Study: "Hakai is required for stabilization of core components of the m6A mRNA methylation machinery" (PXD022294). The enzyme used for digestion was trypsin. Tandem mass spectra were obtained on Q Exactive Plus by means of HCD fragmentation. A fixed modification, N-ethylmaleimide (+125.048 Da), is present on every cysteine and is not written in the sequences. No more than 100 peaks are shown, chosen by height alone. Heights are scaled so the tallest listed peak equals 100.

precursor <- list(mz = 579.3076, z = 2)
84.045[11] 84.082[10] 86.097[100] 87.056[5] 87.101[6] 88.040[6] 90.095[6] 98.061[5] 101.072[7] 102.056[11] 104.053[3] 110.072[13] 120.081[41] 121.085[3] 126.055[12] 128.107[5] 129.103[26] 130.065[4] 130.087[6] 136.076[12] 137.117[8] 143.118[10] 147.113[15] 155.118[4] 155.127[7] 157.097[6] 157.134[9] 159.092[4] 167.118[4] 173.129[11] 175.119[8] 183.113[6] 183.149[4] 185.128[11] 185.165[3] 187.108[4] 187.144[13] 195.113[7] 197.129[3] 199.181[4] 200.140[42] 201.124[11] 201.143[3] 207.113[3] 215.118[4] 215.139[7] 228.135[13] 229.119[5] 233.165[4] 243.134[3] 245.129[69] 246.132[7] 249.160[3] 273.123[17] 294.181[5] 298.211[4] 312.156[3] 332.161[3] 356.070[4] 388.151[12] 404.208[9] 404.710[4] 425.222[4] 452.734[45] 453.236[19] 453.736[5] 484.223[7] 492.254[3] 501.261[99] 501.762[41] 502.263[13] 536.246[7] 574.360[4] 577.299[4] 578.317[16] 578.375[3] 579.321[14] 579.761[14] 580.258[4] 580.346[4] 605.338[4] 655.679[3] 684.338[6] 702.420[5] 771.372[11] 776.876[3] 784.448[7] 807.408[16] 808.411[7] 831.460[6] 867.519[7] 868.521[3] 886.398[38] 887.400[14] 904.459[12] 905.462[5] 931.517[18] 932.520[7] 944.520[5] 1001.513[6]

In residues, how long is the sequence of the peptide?
It has 11 residues.

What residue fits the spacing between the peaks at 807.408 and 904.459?
It works out to 97.051, which fits proline (P) (residue mass 97.053).

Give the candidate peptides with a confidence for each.
1. GVPPPIGDFMK (90%)

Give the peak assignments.
- 84.08: imm K-NH3
- 86.10: imm L/I
- 87.10: imm L/I isotope
- 88.04: imm D
- 104.05: imm M
- 120.08: imm F
- 121.09: imm F isotope
- 129.10: a2
- 130.09: y1-NH3
- 147.11: y1
- 157.10: b2
- 294.18: int VPP
- 404.21: y7++
- 404.71: y7++ isotope
- 425.22: y3
- 452.73: y8++
- 453.24: y8++ isotope
- 453.74: y8++ 2nd isotope
- 492.25: y9-H2O++
- 501.26: y9++
- 501.76: y9++ isotope
- 502.26: y9++ 2nd isotope
- 577.30: int PPPIGD
- 807.41: y7
- 808.41: y7 isotope
- 904.46: y8
- 905.46: y8 isotope
- 1001.51: y9

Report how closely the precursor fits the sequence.
The calculated m/z equals 579.3048; accordingly, the error equals +4.8 ppm.